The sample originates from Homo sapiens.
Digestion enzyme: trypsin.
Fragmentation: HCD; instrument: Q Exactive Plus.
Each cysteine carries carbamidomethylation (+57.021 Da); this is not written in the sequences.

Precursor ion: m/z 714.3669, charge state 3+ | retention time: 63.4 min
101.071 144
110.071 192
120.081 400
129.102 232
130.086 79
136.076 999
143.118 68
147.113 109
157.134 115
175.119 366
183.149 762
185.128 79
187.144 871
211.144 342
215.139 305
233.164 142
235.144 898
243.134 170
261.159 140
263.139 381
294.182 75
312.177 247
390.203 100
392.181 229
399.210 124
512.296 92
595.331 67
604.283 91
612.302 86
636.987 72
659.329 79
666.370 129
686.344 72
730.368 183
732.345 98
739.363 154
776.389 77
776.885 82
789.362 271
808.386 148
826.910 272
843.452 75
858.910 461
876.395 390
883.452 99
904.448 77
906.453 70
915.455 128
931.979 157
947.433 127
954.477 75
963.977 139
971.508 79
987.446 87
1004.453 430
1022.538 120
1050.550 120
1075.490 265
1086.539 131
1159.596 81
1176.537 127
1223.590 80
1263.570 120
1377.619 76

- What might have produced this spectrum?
  TLPLTGSTFHDQIAM(+15.99)LSHR
Estimated confidence: near certain

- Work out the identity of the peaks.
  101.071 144 immonium Q
110.071 192 immonium H
120.081 400 immonium F
129.102 232 ?
130.086 79 ?
136.076 999 ?
143.118 68 ?
147.113 109 ?
157.134 115 ?
175.119 366 y1
183.149 762 ?
185.128 79 ?
187.144 871 a2
211.144 342 ?
215.139 305 b2
233.164 142 ?
235.144 898 ?
243.134 170 ?
261.159 140 ?
263.139 381 ?
294.182 75 b3-H2O
312.177 247 y2
390.203 100 ?
392.181 229 ?
399.210 124 y3
512.296 92 y4
595.331 67 y5-CH4SO
604.283 91 ?
612.302 86 y10++
636.987 72 ?
659.329 79 y5
666.370 129 y6-CH4SO
686.344 72 ?
730.368 183 y6
732.345 98 ?
739.363 154 ?
776.389 77 y14-CH4SO++
776.885 82 y14-CH4SO++ 13C
789.362 271 ?
808.386 148 y14++
826.910 272 y15-CH4SO++
843.452 75 y7
858.910 461 y15++
876.395 390 ?
883.452 99 ?
904.448 77 ?
906.453 70 b17-H2O++
915.455 128 b17++
931.979 157 y17-CH4SO++
947.433 127 ?
954.477 75 y8-NH3
963.977 139 y17++
971.508 79 y8
987.446 87 ?
1004.453 430 ?
1022.538 120 y9-CH4SO
1050.550 120 ?
1075.490 265 ?
1086.539 131 y9
1159.596 81 y10-CH4SO
1176.537 127 ?
1223.590 80 y10
1263.570 120 ?
1377.619 76 ?
Likely co-fragmented peptide: YVELFLNSTAGASGGAYEHR (3+), giving b2 263.14, b3 392.18, y4 604.28, y6 732.35, y7 789.36, y8 876.40, y9 947.43, y10 1004.45, y11 1075.49, y12 1176.54, y13 1263.57, y14 1377.62